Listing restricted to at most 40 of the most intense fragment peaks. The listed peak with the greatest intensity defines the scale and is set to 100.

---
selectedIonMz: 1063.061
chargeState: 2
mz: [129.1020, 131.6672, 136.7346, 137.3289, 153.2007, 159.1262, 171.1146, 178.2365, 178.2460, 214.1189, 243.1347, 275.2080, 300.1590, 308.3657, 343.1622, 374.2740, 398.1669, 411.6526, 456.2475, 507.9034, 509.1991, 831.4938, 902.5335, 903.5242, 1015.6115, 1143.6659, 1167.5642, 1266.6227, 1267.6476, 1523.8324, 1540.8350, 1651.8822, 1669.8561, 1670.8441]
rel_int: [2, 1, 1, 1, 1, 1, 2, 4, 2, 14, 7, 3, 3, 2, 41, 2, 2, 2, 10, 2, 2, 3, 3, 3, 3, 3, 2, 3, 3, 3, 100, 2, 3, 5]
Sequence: [Carbamyl]-GLELEPGNEQLASGLAEVKK
Confidence: high, 90%
Other possibilities: none found
Modified residues: carbamylation on the N-terminus
Formula: C91H153N25O33
Calculated monoisotopic mass: 2124.1063 Da
Intensity explained: 82%
Backbone bonds with an ion: 10 of 19
Observed mass: 2124.107 Da
Order taken from the database: G1-L2, P6-E9, S13-E17
Peak identities:
1540.8350 → y15
343.1622 → b3
214.1189 → b2
456.2475 → b4
243.1347 → int. LE
902.5335 → y9
1143.6659 → y11
275.2080 → y2
1669.8561 → y16
831.4938 → y8
1015.6115 → y10
374.2740 → y3
1651.8822 → y16-H2O
398.1669 → int. EPGN
129.1020 → y1-H2O
171.1146 → int. GL

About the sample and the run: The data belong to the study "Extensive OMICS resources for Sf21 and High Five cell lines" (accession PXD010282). The study's record names Spodoptera frugiperda and Trichoplusia ni. Conditions of this sample: strain: High Five; material: cells; extract: tryptic peptides, high pH reversed-phase prefractionated; method: MaxQuant Andromeda peak list, HCD FTMS. Enzyme: trypsin. The software merged each recognised isotope cluster into one peak at charge 1.